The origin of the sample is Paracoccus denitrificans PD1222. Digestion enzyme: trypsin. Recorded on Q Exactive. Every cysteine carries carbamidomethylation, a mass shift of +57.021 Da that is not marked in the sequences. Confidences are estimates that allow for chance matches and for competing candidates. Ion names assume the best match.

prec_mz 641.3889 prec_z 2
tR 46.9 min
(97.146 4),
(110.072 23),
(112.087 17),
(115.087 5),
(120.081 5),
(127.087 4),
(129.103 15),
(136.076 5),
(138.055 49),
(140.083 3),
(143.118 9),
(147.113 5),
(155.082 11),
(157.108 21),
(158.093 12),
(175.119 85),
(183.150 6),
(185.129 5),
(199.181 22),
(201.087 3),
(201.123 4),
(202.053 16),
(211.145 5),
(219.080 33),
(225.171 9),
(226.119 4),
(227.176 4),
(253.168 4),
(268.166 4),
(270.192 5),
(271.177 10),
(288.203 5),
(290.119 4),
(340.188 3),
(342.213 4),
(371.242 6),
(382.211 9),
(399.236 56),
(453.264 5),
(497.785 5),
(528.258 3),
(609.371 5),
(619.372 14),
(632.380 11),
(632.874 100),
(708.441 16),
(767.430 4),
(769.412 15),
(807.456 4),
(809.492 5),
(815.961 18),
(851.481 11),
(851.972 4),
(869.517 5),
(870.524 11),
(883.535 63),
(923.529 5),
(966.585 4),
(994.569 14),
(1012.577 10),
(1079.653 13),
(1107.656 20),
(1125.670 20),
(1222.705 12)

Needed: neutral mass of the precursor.
1280.763 Da, i.e. (m/z − 1.00728) × 2.

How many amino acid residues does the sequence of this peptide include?
The peptide has 11 residues.

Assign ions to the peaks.
175.119 → y1
288.203 → y2
883.535 → y8
1012.577 → y9
1125.670 → y10
270.192 → b2
399.236 → b3
609.371 → b5
708.441 → b6
809.492 → b7
923.529 → b8
994.569 → b9
497.785 → b9²⁺
1107.656 → b10
157.108 → y1-H2O
158.093 → y1-NH3
271.177 → y2-NH3
342.213 → y3-NH3
253.168 → b2-NH3
382.211 → b3-NH3
453.264 → b8-H2O²⁺
371.242 → a3
1079.653 → a10
632.380 → parent-H2O²⁺
632.874 → parent-NH3²⁺
183.150 → int(PI-CO)
185.129 → int(AI)
201.123 → int(VT)
211.145 → int(PI)
340.188 → int(LEP)
112.087 → imm(R-NH3)

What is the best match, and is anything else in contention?
RLEPIVTNAIR (firm)

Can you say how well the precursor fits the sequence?
Theoretical m/z 641.3855; mass error +5.3 ppm.

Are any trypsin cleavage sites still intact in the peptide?
The count is 1, after R1.